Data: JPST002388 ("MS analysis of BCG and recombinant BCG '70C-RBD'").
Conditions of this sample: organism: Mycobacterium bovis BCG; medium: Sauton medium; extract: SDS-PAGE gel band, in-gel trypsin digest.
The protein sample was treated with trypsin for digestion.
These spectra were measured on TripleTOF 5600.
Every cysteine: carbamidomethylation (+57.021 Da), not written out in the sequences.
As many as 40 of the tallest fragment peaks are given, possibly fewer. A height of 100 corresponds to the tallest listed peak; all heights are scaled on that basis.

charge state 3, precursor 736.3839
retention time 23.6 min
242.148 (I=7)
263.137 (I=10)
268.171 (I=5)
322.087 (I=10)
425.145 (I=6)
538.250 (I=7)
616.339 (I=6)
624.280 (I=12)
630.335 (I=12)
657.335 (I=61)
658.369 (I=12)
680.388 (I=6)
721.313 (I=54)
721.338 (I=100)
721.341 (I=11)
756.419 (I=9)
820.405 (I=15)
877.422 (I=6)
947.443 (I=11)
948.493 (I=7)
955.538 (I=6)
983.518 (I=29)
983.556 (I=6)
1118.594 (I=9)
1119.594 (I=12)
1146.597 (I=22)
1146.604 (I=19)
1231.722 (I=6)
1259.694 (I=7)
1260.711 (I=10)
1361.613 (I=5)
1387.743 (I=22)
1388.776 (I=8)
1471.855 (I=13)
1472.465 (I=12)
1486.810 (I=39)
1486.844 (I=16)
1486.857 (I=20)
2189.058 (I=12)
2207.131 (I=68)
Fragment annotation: y6 624.28; y7 721.34; y8 820.41; b6 658.37; b9 983.52; b10 1146.60; b11 1259.69; b11(2+) 630.34; b12 1387.74; b13 1486.81; y7-CH4SO 657.34; a9 955.54; parent 2207.13
Peptide: FSRPGLPVEYLQVPSASM[Oxidation]GR
Confidence: 90%
Modified residues: oxidation on M18 | Chemical formula: C98H155N27O29S | Calculated monoisotopic mass: 2206.1205 Da | Precursor error: +4.3 ppm | Intensity explained: 57% | Backbone bonds with an ion: 7 of 19 | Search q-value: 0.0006 | Precursor neutral mass: 2206.130 Da | Residues the ladder does not order: F1-L6, P7-E9, S15-R20